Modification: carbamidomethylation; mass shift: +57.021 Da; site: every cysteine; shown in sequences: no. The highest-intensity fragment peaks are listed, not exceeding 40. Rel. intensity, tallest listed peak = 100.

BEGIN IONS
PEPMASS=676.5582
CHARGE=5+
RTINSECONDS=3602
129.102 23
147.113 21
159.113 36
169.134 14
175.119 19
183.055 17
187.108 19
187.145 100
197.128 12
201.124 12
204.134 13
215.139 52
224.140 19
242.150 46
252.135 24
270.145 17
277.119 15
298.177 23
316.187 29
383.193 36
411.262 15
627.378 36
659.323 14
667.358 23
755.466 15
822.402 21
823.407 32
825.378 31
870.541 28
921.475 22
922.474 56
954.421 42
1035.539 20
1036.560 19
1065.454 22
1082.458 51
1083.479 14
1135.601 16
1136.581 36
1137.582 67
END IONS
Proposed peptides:
1) LDSGKEPHISLIPNKQDRTLTIVDTGIGMTK via the M+1 peak (0.25)
2) LDSGKEPHISLIPN[Deamidated]KQDRTLTIVDTGIGMTK (0.20)
3) LDSGKEPHISLIPNKQ[Deamidated]DRTLTIVDTGIGMTK (0.15)
Precursor neutral mass: 3377.755 Da (M+1 peak)
Assigned peaks, taking the likeliest candidate:
y9 M+1: 922.474
y8 M+1: 823.407
y1-H2O: 129.102
y9: 921.475
y1: 147.113
y8: 822.402
y19-H2O++: 1035.539
y11: 1135.601
a2: 201.124

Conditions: Biological source: Homo sapiens. Sample details: clinical group: histologically normal; time: adult; material: retina; extract: SDS-PAGE gel protein fractionation; method: gel fractionation, LTQ Orbitrap Elite; fraction: 14. Protein cleavage by trypsin. The data were collected using HCD fragmentation.